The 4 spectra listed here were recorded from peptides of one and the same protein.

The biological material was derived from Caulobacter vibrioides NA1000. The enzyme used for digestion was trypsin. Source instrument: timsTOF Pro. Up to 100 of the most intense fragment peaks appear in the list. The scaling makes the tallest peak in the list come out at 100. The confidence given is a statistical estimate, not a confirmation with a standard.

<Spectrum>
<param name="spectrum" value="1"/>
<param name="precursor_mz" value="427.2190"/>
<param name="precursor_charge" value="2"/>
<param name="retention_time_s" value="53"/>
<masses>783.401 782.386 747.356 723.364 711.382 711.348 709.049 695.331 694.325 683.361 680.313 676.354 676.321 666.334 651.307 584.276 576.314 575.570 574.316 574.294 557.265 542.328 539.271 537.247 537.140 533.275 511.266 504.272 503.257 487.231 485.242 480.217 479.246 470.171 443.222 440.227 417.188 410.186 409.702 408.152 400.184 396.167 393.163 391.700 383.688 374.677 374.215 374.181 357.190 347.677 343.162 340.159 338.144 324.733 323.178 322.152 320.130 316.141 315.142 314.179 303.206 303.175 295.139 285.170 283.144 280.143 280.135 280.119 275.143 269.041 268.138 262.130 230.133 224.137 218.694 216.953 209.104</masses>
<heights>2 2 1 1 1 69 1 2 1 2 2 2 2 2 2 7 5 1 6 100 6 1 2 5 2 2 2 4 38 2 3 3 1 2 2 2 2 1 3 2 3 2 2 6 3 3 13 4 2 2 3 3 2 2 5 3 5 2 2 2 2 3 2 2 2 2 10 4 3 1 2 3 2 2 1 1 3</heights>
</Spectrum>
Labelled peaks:
- 303.175: y2
- 374.215: y3
- 503.257: y4
- 574.294: y5
- 711.348: y6
- 782.386: y7
- 391.700: y7++
- 280.143: b3
- 480.217: b5
- 340.159: b7++
- 357.190: y3-NH3
- 485.242: y4-H2O
- 557.265: y5-NH3
- 694.325: y6-NH3
- 262.130: b3-H2O
- 209.104: int AH
- 338.144: int HAE
- 400.184: int AEAQ
Proposed sequence: AAHAEAQR, 99%

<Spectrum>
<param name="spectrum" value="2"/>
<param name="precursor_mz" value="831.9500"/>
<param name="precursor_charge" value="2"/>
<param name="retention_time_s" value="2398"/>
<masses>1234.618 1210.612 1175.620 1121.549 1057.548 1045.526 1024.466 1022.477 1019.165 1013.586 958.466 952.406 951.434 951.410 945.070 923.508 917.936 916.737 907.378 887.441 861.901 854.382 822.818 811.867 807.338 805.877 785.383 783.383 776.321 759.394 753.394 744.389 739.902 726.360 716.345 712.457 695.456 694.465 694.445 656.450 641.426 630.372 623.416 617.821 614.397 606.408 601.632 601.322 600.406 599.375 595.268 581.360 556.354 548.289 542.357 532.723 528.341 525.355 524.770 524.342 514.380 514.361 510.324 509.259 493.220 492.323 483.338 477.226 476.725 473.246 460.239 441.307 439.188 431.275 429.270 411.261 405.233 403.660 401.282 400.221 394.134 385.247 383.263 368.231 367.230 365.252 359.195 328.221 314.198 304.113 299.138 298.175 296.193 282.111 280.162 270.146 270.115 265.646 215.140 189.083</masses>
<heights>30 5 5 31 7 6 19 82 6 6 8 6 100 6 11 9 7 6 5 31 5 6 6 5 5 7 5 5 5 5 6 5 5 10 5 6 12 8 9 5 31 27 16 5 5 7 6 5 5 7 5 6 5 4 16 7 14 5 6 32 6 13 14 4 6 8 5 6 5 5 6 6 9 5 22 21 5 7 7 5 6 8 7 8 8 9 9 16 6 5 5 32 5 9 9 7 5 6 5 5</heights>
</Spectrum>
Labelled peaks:
- 493.220: y4
- 854.382: y7
- 951.434: y8
- 1022.477: y9
- 1121.549: y10
- 1234.618: y11
- 617.821: y11++
- 215.140: b2
- 429.270: b4
- 542.357: b5
- 641.426: b6
- 712.457: b7
- 887.441: y8-CH4SO
- 1057.548: y10-CH4SO
- 298.175: b3-H2O
- 411.261: b4-H2O
- 524.342: b5-H2O
- 623.416: b6-H2O
- 694.445: b7-H2O
- 514.361: a5
- 328.221: int TIL
Proposed sequence: LTTILVAPLM(ox)TC(cam)SAR, 99%

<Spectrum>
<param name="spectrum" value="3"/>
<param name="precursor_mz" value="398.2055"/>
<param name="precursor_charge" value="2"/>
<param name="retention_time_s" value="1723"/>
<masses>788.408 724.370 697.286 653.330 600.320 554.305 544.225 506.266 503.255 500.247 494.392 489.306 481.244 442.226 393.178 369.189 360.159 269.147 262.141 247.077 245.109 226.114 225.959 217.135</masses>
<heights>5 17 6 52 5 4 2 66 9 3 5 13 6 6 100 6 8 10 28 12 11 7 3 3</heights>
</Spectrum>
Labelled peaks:
- 262.141: y2
- 393.178: y3
- 506.266: y4
- 653.330: y5
- 724.370: y6
- 245.109: y2-NH3
- 247.077: int MD
- 360.159: int LMD
Proposed sequence: AAFLMDK, 99%

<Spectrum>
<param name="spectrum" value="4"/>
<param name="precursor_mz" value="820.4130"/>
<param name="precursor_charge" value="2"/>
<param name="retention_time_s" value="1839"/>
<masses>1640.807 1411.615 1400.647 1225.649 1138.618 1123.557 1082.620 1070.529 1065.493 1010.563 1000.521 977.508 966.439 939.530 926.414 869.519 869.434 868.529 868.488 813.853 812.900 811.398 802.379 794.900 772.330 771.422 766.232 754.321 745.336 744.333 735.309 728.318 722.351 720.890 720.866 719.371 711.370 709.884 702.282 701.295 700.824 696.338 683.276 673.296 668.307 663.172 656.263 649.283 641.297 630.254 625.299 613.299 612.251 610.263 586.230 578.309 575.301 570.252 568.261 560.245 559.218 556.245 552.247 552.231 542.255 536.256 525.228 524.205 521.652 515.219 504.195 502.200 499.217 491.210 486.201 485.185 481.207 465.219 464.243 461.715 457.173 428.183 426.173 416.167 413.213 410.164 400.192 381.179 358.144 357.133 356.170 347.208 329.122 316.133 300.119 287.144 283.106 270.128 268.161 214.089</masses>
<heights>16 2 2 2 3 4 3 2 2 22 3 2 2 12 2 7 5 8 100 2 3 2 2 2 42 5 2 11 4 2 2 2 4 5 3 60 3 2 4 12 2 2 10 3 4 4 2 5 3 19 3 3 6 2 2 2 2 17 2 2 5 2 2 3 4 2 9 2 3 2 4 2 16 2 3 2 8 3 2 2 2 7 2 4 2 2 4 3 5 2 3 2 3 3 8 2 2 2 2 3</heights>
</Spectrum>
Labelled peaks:
- 347.208: y3
- 771.422: y7
- 868.488: y8
- 939.530: y9
- 1010.563: y10
- 1138.618: y12
- 1225.649: y13
- 719.371: y15++
- 502.200: b5
- 559.218: b6
- 630.254: b7
- 701.295: b8
- 772.330: b9
- 966.439: b11
- 1065.493: b12
- 612.251: b7-H2O
- 683.276: b8-H2O
- 754.321: b9-H2O
- 673.296: a8
- 744.333: a9
- 811.398: parent-H2O++
- 300.119: int PDS
- 499.217: int PDSGAA
Proposed sequence: MAPDSGAAAPPVIDTAR, 99%

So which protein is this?
Ferrous iron transport protein B (CCNA_00749, A0A0H3C5G5).

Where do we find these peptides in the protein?
MAPDSGAAAPPVIDTAR (1-17), AAHAEAQR (202-209), AAFLMDK (325-331), LTTILVAPLMTCSAR (370-384).

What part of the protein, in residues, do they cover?
Together they cover 47 out of 631 residues (7%).